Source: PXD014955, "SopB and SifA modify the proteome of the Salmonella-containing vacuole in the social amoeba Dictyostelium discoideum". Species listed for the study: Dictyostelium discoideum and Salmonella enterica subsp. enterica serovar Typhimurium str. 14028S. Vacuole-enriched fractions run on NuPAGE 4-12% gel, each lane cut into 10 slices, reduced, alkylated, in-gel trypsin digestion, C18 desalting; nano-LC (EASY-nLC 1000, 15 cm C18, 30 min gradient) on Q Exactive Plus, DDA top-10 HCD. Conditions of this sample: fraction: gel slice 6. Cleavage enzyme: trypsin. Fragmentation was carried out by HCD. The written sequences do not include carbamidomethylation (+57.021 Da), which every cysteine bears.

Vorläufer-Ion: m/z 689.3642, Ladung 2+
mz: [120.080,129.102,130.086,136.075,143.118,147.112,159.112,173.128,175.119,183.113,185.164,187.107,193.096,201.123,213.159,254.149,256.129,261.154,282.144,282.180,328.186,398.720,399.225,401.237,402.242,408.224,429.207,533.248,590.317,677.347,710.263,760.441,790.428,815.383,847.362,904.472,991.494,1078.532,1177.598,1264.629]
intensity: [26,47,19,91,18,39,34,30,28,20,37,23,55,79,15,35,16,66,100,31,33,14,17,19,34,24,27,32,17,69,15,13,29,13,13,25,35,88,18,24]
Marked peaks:
y1 147.112
y5 590.317
y6 677.347
y7 790.428
y8 904.472
y9 991.494
y10 1078.532
y11 1177.598
y12 1264.629
b2 201.123
y1-H2O 129.102
y1-NH3 130.086
b2-H2O 183.113
b3-H2O 282.180
a2 173.128
Best hit: ISVSSNLSSDQIK
Confidence in the match: 0.99
Theoretical neutral mass: 1376.7147 Da
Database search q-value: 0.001
Taxon: Dictyostelium discoideum
Observed mass: 1376.714 Da